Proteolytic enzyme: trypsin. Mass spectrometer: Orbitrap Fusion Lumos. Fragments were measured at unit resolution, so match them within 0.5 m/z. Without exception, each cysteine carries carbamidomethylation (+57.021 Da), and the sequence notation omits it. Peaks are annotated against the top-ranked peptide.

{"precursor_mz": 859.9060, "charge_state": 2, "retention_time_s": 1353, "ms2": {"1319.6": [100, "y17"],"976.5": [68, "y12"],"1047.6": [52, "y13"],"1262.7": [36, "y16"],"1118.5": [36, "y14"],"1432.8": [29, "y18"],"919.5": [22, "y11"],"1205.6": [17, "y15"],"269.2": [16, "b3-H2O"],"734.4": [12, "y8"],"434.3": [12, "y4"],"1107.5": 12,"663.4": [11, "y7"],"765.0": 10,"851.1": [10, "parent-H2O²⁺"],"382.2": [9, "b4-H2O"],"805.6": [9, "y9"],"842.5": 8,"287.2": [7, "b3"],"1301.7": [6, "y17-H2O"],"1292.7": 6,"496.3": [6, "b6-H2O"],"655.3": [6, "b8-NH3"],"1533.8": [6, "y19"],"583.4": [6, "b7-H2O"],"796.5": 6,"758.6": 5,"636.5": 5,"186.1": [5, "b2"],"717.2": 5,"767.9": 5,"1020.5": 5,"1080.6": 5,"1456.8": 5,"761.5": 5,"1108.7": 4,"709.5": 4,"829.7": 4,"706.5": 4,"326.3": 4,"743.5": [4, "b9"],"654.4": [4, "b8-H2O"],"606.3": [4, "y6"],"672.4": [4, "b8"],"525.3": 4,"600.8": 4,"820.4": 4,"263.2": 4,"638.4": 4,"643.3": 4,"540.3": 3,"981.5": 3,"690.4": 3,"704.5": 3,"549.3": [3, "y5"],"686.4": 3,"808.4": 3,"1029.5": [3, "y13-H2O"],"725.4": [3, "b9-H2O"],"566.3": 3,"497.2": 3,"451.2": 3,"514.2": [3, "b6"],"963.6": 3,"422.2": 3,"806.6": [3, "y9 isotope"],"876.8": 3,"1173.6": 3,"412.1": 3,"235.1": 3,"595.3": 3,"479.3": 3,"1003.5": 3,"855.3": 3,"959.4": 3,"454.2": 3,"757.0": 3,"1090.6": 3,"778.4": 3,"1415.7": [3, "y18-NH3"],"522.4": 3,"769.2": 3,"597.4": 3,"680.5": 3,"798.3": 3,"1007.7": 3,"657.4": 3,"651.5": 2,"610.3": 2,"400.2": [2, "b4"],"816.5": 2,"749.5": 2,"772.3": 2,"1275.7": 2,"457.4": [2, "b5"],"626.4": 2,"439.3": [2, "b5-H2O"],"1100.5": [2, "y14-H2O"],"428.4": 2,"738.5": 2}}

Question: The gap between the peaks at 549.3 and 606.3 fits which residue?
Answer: The gap amounts to 57.0; the matching residue is glycine (G) at residue mass 57.0.

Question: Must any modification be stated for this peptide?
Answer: No modifications to list.

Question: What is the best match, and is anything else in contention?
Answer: NATLGGSAAGGGAAGGDTASR
Confidence: near certain, 99%

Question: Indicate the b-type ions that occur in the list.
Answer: b2, b3, b4, b5, b6, b8 and b9.

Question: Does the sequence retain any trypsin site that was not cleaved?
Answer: Missed sites: 0.

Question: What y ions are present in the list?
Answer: y4, y5, y6, y7, y8, y9, y11, y12, y13, y14, y15, y16, y17, y18 and y19.